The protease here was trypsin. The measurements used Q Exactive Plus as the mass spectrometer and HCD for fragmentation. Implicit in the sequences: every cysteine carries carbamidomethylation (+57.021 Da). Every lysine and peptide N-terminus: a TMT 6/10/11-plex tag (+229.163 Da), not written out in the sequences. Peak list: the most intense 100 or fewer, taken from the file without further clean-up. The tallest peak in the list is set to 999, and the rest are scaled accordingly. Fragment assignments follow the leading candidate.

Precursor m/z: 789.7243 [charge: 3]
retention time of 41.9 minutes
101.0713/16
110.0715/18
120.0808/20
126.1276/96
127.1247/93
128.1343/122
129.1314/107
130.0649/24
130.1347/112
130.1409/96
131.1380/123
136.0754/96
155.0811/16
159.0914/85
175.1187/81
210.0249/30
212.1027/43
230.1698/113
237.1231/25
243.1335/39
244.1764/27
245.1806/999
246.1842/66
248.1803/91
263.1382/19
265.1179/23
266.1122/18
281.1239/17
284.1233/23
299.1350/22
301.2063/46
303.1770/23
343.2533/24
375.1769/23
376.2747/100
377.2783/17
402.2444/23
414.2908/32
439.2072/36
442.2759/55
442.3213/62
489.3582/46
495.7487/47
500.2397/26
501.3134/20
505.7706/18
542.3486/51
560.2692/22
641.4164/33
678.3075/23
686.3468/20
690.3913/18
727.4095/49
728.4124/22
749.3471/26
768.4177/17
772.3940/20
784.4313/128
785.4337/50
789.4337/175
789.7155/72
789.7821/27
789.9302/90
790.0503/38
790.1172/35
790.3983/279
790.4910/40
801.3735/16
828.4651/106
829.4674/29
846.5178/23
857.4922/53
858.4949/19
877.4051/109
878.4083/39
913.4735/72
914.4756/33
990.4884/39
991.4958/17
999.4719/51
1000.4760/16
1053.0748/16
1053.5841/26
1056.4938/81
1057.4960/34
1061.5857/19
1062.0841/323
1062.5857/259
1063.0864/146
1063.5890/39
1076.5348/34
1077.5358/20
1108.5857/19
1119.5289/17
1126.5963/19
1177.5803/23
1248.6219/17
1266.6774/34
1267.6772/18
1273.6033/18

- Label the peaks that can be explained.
  175.12 [y1] | 303.18 [y2] | 402.24 [y3] | 501.31 [y4] | 727.41 [y6] | 784.43 [y7] | 913.47 [y8] | 1076.53 [y9] | 1177.58 [y10] | 1248.62 [y11] | 678.31 [b3] | 749.35 [b4] | 877.41 [b5] | 990.49 [b6] | 1119.53 [b7] | 1273.60 [b9-H2O] | 789.72 [prec+++] | 266.11 [internal EGP-H2O] | 284.12 [internal EGP] | 101.07 [immonium Q] | 136.08 [immonium Y] | 159.09 [immonium W] | 230.17 [whole tag] | 126.13 [tag reporter] | 127.12 [tag reporter] | 128.13 [tag reporter] | 129.13 [tag reporter] | 130.13 [tag reporter] | 130.14 [tag reporter] | 131.14 [tag reporter] | 728.41 [y6 isotope] | 785.43 [y7 isotope] | 790.05 [prec+++ isotope] | 878.41 [b5 isotope] | 914.48 [y8 isotope] | 991.50 [b6 isotope] | 1077.54 [y9 isotope]

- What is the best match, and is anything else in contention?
  WM(+15.99)DAQLEATYEGPEVVQR
Estimated confidence: almost certain, 99%

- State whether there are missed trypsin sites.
  No site was missed.

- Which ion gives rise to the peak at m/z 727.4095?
  At m/z 727.4095 the ion is y6, which denotes the last 6 residues (PEVVQR), charge 1+.

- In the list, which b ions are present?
  b3, b4, b5, b6 and b7.

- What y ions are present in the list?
  y1, y2, y3, y4, y6, y7, y8, y9, y10 and y11.